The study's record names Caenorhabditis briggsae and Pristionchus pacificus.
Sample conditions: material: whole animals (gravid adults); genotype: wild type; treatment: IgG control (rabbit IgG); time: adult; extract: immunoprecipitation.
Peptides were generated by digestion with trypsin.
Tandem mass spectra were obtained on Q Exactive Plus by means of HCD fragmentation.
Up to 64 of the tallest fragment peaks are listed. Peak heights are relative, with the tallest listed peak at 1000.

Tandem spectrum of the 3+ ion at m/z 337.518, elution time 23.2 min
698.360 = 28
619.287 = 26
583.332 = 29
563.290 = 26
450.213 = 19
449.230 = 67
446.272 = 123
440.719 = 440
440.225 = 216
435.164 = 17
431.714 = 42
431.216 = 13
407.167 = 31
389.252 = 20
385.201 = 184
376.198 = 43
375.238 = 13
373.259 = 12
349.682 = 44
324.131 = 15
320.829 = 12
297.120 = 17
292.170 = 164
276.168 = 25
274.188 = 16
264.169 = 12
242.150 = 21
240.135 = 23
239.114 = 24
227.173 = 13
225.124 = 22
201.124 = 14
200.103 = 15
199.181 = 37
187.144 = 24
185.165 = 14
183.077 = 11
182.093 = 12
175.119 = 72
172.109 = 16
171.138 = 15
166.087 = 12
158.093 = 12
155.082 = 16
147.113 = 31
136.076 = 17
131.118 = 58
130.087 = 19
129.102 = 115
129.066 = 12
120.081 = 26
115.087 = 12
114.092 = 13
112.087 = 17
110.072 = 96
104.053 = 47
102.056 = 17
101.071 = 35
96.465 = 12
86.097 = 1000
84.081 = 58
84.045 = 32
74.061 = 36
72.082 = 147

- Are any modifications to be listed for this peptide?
  No modifications to list.

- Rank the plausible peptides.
  IQADHGLTR (prob. 99%)

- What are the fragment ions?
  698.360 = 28 [y(6)]
619.287 = 26 [n/a]
583.332 = 29 [y(5)]
563.290 = 26 [n/a]
450.213 = 19 [n/a]
449.230 = 67 [y(8)++]
446.272 = 123 [y(4)]
440.719 = 440 [y(8)-NH3++]
440.225 = 216 [y(8)-H2O++]
435.164 = 17 [n/a]
431.714 = 42 [n/a]
431.216 = 13 [n/a]
407.167 = 31 [n/a]
389.252 = 20 [y(3)]
385.201 = 184 [y(7)++]
376.198 = 43 [y(7)-H2O++]
375.238 = 13 [n/a]
373.259 = 12 [n/a]
349.682 = 44 [y(6)++]
324.131 = 15 [ADH internal]
320.829 = 12 [n/a]
297.120 = 17 [n/a]
292.170 = 164 [y(5)++]
276.168 = 25 [y(2)]
274.188 = 16 [n/a]
264.169 = 12 [n/a]
242.150 = 21 [b(2)]
240.135 = 23 [n/a]
239.114 = 24 [n/a]
227.173 = 13 [n/a]
225.124 = 22 [b(2)-NH3]
201.124 = 14 [n/a]
200.103 = 15 [QA internal]
199.181 = 37 [n/a]
187.144 = 24 [n/a]
185.165 = 14 [n/a]
183.077 = 11 [n/a]
182.093 = 12 [n/a]
175.119 = 72 [y(1)]
172.109 = 16 [QA-CO internal]
171.138 = 15 [n/a]
166.087 = 12 [n/a]
158.093 = 12 [y(1)-NH3]
155.082 = 16 [n/a]
147.113 = 31 [n/a]
136.076 = 17 [n/a]
131.118 = 58 [n/a]
130.087 = 19 [n/a]
129.102 = 115 [n/a]
129.066 = 12 [n/a]
120.081 = 26 [n/a]
115.087 = 12 [n/a]
114.092 = 13 [n/a]
112.087 = 17 [R-NH3 immonium]
110.072 = 96 [H immonium]
104.053 = 47 [n/a]
102.056 = 17 [n/a]
101.071 = 35 [Q immonium]
96.465 = 12 [n/a]
86.097 = 1000 [L/I immonium]
84.081 = 58 [n/a]
84.045 = 32 [Q-NH3 immonium]
74.061 = 36 [T immonium]
72.082 = 147 [n/a]

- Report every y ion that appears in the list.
  y1, y2, y3, y4, y5, y6, y7 and y8.

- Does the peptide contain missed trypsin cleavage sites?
  Zero.